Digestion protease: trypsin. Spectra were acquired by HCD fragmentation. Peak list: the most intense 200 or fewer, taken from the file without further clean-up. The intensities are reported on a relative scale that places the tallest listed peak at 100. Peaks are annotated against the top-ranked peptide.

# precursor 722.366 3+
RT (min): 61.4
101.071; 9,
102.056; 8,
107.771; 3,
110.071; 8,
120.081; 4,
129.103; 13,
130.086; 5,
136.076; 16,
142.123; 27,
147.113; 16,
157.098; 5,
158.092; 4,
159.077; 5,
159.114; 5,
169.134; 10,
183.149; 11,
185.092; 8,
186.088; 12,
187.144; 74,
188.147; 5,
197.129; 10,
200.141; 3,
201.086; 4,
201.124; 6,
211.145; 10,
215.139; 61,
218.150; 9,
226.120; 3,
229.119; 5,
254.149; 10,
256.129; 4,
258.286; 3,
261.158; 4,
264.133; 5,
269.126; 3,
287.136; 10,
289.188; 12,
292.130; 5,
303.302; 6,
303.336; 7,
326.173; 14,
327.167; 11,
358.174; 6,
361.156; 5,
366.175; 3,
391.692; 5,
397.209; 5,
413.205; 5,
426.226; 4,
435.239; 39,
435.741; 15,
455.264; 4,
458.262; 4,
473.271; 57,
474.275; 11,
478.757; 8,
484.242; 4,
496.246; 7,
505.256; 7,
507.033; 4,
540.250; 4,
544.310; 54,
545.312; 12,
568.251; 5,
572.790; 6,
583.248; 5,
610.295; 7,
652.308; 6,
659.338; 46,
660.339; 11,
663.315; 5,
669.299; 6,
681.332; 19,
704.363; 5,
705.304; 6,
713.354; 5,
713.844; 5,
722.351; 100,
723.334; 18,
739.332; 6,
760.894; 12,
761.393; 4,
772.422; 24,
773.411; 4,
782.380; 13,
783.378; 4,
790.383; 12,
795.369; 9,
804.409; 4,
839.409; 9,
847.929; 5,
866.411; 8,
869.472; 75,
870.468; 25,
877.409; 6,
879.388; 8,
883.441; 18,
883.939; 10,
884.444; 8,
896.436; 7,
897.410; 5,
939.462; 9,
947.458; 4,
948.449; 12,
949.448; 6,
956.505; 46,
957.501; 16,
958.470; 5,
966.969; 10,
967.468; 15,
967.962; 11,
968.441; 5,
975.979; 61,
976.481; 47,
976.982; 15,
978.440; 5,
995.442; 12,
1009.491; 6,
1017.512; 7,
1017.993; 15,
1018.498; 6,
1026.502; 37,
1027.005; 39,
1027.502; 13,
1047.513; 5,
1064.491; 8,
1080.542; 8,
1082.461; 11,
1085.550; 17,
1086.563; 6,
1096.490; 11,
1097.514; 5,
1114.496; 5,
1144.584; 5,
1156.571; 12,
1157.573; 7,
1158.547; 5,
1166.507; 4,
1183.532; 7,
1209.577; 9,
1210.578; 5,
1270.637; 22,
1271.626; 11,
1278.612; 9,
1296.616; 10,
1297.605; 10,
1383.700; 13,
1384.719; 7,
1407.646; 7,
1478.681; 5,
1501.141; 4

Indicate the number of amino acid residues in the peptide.
Number of residues: 22.

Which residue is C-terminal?
Residue: lysine (K).

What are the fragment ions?
147.113 = y1 | 218.150 = y2 | 289.188 = y3 | 473.271 = y5 | 544.310 = y6 | 659.338 = y7 | 772.422 = y8 | 869.472 = y9 | 435.239 = y9^2 | 956.505 = y10 | 478.757 = y10^2 | 1085.550 = y11 | 1270.637 = y13 | 1383.700 = y14 | 760.894 = y15^2 | 804.409 = y16^2 | 847.929 = y17^2 | 883.441 = y18^2 | 975.979 = y20^2 | 1026.502 = y21^2 | 215.139 = b2 | 782.380 = b8 | 391.692 = b8^2 | 505.256 = b10^2 | 1080.542 = b11 | 1209.577 = b12 | 1296.616 = b13 | 129.103 = y1-H2O | 130.086 = y1-NH3 | 200.141 = y2-H2O | 201.124 = y2-NH3 | 455.264 = y5-H2O | 839.409 = y17-NH3^2 | 966.969 = y20-H2O^2 | 967.468 = y20-NH3^2 | 1017.993 = y21-NH3^2 | 197.129 = b2-H2O | 254.149 = b3-H2O | 496.246 = b10-H2O^2 | 1278.612 = b13-H2O | 187.144 = a2 | 157.098 = int SP-CO | 158.092 = int GQ-CO | 159.077 = int TG | 183.149 = int PL-CO | 185.092 = int SP | 186.088 = int GQ | 201.086 = int AE | 211.145 = int PL | 229.119 = int LD | 256.129 = int APS | 269.126 = int TGQ-H2O | 287.136 = int TGQ | 326.173 = int PLD | 327.167 = int APSA | 358.174 = int TGQA | 397.209 = int PLDA | 413.205 = int SPLD | 101.071 = Q immonium | 102.056 = E immonium | 110.071 = H immonium | 188.147 = a2 M+1 | 435.741 = y9^2 M+1 | 474.275 = y5 M+1 | 545.312 = y6 M+1 | 660.339 = y7 M+1 | 761.393 = y15^2 M+1 | 783.378 = b8 M+1 | 870.468 = y9 M+1 | 883.939 = y18^2 M+1 | 884.444 = y18^2 M+2 | 957.501 = y10 M+1 | 967.962 = y20-NH3^2 M+1 | 976.481 = y20^2 M+1 | 976.982 = y20^2 M+2 | 1018.498 = y21-NH3^2 M+1 | 1027.005 = y21^2 M+1 | 1027.502 = y21^2 M+2 | 1210.578 = b12 M+1

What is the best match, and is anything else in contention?
ITGQASSHLNAESPLDAPSAAK
Assignment confidence: near certain

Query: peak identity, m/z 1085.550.
The ion y11 gives the peak at m/z 1085.550; it corresponds to the last 11 residues (ESPLDAPSAAK), charge 1+.